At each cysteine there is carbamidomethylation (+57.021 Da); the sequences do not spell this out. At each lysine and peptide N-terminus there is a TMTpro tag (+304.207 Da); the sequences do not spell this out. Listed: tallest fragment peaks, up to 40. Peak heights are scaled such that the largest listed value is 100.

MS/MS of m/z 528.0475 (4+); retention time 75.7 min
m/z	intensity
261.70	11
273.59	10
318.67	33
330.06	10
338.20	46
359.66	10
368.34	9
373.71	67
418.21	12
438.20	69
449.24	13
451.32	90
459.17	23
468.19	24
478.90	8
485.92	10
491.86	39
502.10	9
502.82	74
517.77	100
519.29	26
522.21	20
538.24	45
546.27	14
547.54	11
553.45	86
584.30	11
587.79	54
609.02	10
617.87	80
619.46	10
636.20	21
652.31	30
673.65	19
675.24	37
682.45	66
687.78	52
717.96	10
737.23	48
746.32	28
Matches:
- LQEAEEAVEAVNAK (0.99)
Explained intensity: 65% | Cleavages seen: 13 of 13 | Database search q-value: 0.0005 | Precursor neutral mass: 2108.161 Da | Residues the ladder does not order: none
Peak annotations:
261.70	y2(2+)
318.67	y3(2+)
368.34	y4(2+)
418.21	b1
451.32	y1
468.19	y6(2+)
517.77	y7(2+)
522.21	y2
538.24	b7(2+)
546.27	b2
553.45	y8(2+)
587.79	b8(2+)
617.87	y9(2+)
636.20	y3
652.31	b9(2+)
675.24	b3
682.45	y10(2+)
687.78	b10(2+)
717.96	y11(2+)
737.23	b11(2+)
746.32	b4

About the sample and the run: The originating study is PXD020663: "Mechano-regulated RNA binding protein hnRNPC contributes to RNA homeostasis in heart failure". Sampled organism(s): Homo sapiens. The study asks how extracellular matrix remodelling in heart failure changes the RNA-binding protein hnRNPC, its localisation to the sarcomeric Z-disk, and alternative splicing. The proteomics part uses hnRNPC immunoprecipitation and TMT-labelled quantitative proteomics. Enzyme used for proteolysis: trypsin. Spectra from Orbitrap Fusion Lumos, fragmentation method CID. Fragment m/z values are accurate only to about 0.5.